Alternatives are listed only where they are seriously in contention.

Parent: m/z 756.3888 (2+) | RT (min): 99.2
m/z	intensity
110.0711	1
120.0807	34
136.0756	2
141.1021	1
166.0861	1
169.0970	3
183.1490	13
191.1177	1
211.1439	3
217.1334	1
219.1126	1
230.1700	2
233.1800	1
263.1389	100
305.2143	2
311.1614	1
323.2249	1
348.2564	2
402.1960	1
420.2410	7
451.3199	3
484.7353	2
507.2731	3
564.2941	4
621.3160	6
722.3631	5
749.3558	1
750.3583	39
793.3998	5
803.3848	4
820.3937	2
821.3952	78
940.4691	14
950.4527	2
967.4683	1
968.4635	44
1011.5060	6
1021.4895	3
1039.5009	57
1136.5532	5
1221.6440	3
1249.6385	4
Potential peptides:
  (+304.21)-DSGGEAFAPIPF (99%)
Intensity explained: 95%
Precursor neutral mass: 1510.763 Da
Order taken from the database: none
Matched peaks: y2 263.1389, b6 821.3952, b8 1039.5009, b7 968.4635, b5 750.3583, F immonium 120.0807, a7 940.4691, internal-PI-CO 183.1490, b1 420.2410, b4 621.3160, a8 1011.5060, a6 793.3998, b9 1136.5532, a5 722.3631, b10 1249.6385, b6-H2O 803.3848, b3 564.2941, b8-H2O 1021.4895, internal-PI 211.1439, a10 1221.6440, b2 507.2731, internal-AP 169.0970, b7-H2O 950.4527, tag ion 305.2143, y1 166.0861, internal-AP-CO 141.1021, internal-AF-CO 191.1177, internal-AF 219.1126

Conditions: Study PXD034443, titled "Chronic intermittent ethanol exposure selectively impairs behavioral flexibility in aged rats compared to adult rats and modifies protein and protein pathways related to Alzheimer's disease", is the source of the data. Sample origin: Rattus norvegicus. Conditions of this sample: material: hippocampus; time: aged (70 weeks old at start); tmt mix: ethanol gavage and water gavage rats; fraction: 19. For digestion, trypsin was used. Acquired on Q Exactive HF.